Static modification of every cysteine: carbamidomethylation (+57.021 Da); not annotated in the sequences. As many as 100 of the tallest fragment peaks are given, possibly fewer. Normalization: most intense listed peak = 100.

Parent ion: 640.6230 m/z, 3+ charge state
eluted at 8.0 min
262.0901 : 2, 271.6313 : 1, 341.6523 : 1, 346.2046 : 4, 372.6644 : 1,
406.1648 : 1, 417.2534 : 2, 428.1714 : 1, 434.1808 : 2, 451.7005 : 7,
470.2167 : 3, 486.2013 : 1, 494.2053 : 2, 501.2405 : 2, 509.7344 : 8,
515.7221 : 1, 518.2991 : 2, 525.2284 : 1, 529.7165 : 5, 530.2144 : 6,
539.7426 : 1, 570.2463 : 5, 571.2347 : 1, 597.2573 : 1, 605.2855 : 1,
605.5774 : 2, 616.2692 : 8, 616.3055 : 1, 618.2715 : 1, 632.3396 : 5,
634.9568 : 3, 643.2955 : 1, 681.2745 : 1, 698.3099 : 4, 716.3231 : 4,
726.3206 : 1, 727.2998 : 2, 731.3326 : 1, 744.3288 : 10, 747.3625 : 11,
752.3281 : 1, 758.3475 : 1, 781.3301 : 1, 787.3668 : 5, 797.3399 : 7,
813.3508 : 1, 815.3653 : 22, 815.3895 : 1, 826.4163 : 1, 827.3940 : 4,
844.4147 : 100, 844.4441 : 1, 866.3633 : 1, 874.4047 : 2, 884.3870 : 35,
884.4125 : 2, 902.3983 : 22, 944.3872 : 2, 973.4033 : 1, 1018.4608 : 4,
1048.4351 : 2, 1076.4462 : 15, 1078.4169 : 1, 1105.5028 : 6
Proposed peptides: no reliable match
Neutral mass: 1918.847 Da

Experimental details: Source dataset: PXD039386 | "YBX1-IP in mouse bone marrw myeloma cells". In terms of species, the sample is from Mus musculus. Sample details: material: bone marrow myeloma cells; treatment: immunoprecipitation with anti-YBX1 antibody; extract: YBX1 immunoprecipitate, in-gel trypsin digest. Proteins were proteolysed with trypsin. The fragmentation method was CID, and the measurements were made on Q Exactive HF.